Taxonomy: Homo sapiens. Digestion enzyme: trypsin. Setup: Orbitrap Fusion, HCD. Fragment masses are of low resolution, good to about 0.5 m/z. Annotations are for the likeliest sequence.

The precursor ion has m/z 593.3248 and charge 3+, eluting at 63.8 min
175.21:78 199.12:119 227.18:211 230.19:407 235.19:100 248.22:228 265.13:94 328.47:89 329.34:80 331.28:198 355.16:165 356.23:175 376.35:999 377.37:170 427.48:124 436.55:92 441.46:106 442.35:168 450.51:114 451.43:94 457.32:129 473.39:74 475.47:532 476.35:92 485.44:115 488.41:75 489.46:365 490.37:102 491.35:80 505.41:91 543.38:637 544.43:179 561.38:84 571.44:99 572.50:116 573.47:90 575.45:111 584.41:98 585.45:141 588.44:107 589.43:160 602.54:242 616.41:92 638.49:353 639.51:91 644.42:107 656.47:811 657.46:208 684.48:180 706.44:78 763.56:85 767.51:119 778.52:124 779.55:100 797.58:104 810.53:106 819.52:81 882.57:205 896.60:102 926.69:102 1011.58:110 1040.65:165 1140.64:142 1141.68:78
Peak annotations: 376.35 [y1] | 656.47 [b4] | 543.38 [b3] | 475.47 [y2] | 638.49 [y3] | 657.46 [b4 isotope] | 882.57 [b6] | 331.28 [b1] | 544.43 [b3 isotope] | 1140.64 [b8] | 767.51 [y4] | 1011.58 [b7] | 896.60 [y5] | 476.35 [y2 isotope] | 639.51 [y3 isotope] | 1141.68 [b8 isotope]
Candidate sequences: {"[TMT6plex]-TPDLPEEEYVK[TMT6plex]": 0.99}
Molecular formula: C75[13C]8H130N14[15N]2O26
Mass error: -1.4 ppm
Share of listed intensity explained: 44%
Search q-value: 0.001
Source protein: Telomeric repeat-binding factor 2-interacting protein 1 (TERF2IP, Q9NYB0)
Taxon: Homo sapiens
Order taken from the database: P2-D3, P5-E6